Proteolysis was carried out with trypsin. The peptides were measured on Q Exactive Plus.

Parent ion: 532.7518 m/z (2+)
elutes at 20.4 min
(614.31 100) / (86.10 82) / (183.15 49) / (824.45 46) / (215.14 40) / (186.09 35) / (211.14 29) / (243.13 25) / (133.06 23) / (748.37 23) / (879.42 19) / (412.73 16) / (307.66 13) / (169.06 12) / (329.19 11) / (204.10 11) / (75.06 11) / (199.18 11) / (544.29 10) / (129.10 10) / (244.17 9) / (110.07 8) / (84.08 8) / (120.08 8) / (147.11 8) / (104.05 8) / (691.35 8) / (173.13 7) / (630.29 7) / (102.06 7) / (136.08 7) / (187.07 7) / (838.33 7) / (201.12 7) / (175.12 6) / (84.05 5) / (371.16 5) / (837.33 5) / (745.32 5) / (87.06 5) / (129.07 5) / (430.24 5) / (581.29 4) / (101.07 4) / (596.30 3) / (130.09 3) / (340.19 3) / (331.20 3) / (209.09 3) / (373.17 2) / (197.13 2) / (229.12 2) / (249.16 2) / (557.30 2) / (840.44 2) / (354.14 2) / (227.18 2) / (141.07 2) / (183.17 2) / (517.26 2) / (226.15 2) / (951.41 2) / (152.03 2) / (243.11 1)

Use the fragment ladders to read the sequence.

The precursor appears at m/z 532.7518 with charge 2+; its neutral mass is 1063.489 Da.

y-ion series, C-terminus onward, starting at 19.018 (water plus a proton):
y1 175.12: +156.10 = R
y3 329.19: +154.07 = a gap (could be G + P, in either order)
y4 430.24: +101.05 = T
y5 544.29: +114.05 = N
y6 691.35: +147.06 = F
y7 748.37: +57.02 = G
y8 879.42: +131.05 = M
The gap from the last y ion to the whole peptide (MH+) is 185.08, which corresponds to a gap (could be A + N, or G + Q, in either order)

Together the steps give (185.08 Da)MGFNT(154.07 Da)R, with each open stretch written as its mass.

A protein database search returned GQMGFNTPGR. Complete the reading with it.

GQ accounts for the 185.08 gap (calc. 185.080).
PG accounts for the 154.07 gap (calc. 154.074).
Total: 1063.487 Da calculated, 1063.489 Da from the precursor.

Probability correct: 0.99
Annotated peaks:
84.05	Q-NH3 immonium
87.06	N immonium
101.07	Q immonium
104.05	M immonium
120.08	F immonium
169.06	b2-NH3
175.12	y1
186.09	b2
329.19	y3
430.24	y4
544.29	y5
691.35	y6
748.37	y7
879.42	y8